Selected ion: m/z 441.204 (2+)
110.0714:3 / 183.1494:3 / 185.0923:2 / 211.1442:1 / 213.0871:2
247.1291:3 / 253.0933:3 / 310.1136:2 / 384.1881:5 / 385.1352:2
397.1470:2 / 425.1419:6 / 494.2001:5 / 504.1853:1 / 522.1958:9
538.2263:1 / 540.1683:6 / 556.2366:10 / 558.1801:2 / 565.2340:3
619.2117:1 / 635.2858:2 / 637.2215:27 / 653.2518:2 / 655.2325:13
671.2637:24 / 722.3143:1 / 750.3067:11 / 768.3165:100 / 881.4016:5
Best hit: LPDGDHDL (70%) or IPDGDHDL (30%)
Mass alone cannot separate the I and L versions.
Assignments (best match): imm(H) (110.0714), a2 (183.1494), int(PD-CO) (185.0923), b2 (211.1442), int(PD) (213.0871), y2 (247.1291), int(DH) (253.0933), int(GDH) (310.1136), y3 (384.1881), int(PDGD) (385.1352), int(DGDH) (425.1419), int(PDGDH) (522.1958), y5-H2O (538.2263), y5 (556.2366), int(PDGDHD) (637.2215), y6-H2O (653.2518), y6 (671.2637), a7 (722.3143), b7 (750.3067), y7 (768.3165), prec (881.4016)

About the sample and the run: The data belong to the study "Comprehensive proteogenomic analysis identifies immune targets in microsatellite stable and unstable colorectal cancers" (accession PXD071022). Taxon: Homo sapiens. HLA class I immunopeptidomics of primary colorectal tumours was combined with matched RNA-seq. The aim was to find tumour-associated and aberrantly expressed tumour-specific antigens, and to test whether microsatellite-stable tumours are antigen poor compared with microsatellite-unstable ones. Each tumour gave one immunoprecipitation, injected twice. Sample details: material: primary tumor tissue (rectum); clinical group: rectum adenocarcinoma; extract: HLA class I peptides (W6/32 immunoprecipitation). The peptides were analyzed without enzymatic digestion. Instrument of acquisition: Orbitrap Ascend.